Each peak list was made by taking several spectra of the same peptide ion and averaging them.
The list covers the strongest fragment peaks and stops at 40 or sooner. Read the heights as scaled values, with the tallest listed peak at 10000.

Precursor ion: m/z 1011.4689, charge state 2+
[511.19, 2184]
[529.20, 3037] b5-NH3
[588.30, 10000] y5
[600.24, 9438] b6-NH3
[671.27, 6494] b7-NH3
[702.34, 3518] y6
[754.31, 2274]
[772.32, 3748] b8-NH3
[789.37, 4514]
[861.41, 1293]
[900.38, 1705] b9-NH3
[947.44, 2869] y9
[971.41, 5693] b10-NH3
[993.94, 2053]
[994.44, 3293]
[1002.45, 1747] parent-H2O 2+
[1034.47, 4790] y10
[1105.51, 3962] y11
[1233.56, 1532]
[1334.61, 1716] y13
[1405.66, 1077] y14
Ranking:
* QMASQAATQASSASNPTQSR: 0.90
Monoisotopic mass: 2020.9232 Da

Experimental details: The sample analysed here came from Zea mays. Fragmentation was carried out by CID.